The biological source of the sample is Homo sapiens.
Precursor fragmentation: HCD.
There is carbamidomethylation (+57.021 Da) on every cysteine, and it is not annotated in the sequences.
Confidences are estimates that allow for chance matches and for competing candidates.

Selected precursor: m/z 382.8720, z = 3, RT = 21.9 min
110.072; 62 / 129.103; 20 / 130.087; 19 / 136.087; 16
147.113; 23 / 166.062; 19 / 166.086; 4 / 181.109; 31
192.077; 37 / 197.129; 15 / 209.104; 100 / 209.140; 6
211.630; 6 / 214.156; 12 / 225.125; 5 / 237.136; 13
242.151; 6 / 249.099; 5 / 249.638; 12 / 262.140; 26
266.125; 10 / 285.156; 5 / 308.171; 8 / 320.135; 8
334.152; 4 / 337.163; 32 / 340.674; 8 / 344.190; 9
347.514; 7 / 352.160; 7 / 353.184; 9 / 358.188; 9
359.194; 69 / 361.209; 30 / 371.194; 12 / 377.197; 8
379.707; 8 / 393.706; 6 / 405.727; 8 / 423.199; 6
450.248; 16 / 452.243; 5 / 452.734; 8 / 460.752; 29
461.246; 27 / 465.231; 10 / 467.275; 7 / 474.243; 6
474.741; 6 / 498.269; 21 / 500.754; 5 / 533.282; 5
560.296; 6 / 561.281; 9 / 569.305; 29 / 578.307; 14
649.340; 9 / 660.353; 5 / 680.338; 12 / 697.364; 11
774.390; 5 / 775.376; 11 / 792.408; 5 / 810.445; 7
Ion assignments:
209.104  b2
359.194  y9+++
110.072  Imm-H
337.163  b3
181.109  y3++
361.209  y3
460.752  y8-H2O++
569.305  y5
461.246  y8-NH3++
262.140  y2
147.113  y1
498.269  y4
129.103  y1-H2O
130.087  y1-NH3
450.248  b4
578.307  b5
237.136  internal-HV
249.638  y4++
214.156  internal-QL-CO
680.338  y6-NH3
697.364  y6
266.125  internal-HQ
561.281  b5-NH3
649.340  b6
320.135  b3-NH3
340.674  y6-NH3++
405.727  y7++
308.171  internal-AHV
377.197  prec-NH3+++
810.445  y7
352.160  internal-HVD
209.140  internal-HV-CO
242.151  internal-QL
393.706  b7++
560.296  b5-H2O
423.199  internal-AHVD
500.754  b9++
285.156  y5++
Best candidate: AHQLQAHVDK (almost certain)
Molecular formula: C49H79N17O15; Monoisotopic mass: 1145.5942 Da; Bond coverage: 9 of 9; Protein match: Indoleamine 2,3-dioxygenase 2 (IDO2, Q6ZQW0); Location: 56-65